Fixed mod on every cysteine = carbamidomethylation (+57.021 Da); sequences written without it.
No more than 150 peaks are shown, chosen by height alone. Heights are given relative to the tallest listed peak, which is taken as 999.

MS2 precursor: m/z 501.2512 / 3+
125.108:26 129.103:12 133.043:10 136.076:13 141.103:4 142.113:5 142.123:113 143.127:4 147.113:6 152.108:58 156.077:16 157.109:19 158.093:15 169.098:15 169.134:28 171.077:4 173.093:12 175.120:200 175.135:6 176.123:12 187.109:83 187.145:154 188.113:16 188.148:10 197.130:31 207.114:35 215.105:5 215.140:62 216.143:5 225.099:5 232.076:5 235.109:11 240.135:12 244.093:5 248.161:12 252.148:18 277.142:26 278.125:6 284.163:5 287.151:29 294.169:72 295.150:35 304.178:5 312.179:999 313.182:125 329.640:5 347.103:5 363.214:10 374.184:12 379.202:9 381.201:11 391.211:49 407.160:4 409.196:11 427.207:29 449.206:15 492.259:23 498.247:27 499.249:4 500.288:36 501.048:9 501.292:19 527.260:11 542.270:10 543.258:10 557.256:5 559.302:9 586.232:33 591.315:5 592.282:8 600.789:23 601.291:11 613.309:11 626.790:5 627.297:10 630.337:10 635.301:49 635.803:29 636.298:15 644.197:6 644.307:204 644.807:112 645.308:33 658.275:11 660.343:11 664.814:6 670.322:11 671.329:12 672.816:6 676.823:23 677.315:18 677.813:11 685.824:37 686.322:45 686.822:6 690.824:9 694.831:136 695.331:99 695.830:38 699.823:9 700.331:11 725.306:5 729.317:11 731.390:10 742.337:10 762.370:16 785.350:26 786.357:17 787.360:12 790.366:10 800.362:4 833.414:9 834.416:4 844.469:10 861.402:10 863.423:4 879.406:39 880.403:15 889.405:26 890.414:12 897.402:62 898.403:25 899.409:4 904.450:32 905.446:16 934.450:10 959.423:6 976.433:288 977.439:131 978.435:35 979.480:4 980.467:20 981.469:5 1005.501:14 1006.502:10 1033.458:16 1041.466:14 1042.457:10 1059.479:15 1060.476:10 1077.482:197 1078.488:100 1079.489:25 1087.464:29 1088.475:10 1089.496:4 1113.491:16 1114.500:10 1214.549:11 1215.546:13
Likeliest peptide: LTSFRPAACAN[Deamidated]HR - 0.99
Monoisotopic mass: 1500.7256 Da; Precursor error: +4.1 ppm; Backbone bonds with an ion: 11 of 12
Fragment ions: [(175.120, "y1"), (312.179, "y2"), (427.207, "y3"), (498.247, "y4"), (658.275, "y5"), (329.640, "y5^2+"), (729.317, "y6"), (897.402, "y8"), (449.206, "y8^2+"), (527.260, "y9^2+"), (600.789, "y10^2+"), (644.307, "y11^2+"), (694.831, "y12^2+"), (215.140, "b2"), (844.469, "b8"), (157.109, "y1-H2O"), (158.093, "y1-NH3"), (295.150, "y2-NH3"), (409.196, "y3-H2O"), (592.282, "y10-NH3^2+"), (635.301, "y11-H2O^2+"), (685.824, "y12-H2O^2+"), (686.322, "y12-NH3^2+"), (197.130, "b2-H2O"), (284.163, "b3-H2O"), (294.169, "b5-H2O^2+"), (187.145, "a2"), (141.103, "int PA-CO"), (169.098, "int PA"), (207.114, "int SF-CO"), (232.076, "int AC"), (235.109, "int SF"), (240.135, "int PAA"), (304.178, "int FR"), (347.103, "int CAN[Deamidated]"), (391.211, "int SFR"), (492.259, "int TSFR"), (586.232, "int PAACAN[Deamidated]"), (133.043, "imm C(cam)"), (176.123, "y1 isotope"), (188.148, "a2 isotope"), (216.143, "b2 isotope"), (313.182, "y2 isotope"), (499.249, "y4 isotope"), (601.291, "y10^2+ isotope"), (635.803, "y11-H2O^2+ isotope"), (636.298, "y11-H2O^2+ 2nd isotope"), (644.807, "y11^2+ isotope"), (645.308, "y11^2+ 2nd isotope"), (686.822, "y12-NH3^2+ isotope"), (695.331, "y12^2+ isotope"), (695.830, "y12^2+ 2nd isotope"), (898.403, "y8 isotope"), (899.409, "y8 2nd isotope")]

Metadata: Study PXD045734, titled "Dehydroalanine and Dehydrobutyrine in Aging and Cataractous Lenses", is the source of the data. Source species: Homo sapiens. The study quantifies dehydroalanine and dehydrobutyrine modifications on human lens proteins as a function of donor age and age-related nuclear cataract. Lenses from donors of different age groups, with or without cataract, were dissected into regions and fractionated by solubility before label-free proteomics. Proteolytic enzyme: trypsin. The instrument was Q Exactive, and the fragmentation method was HCD.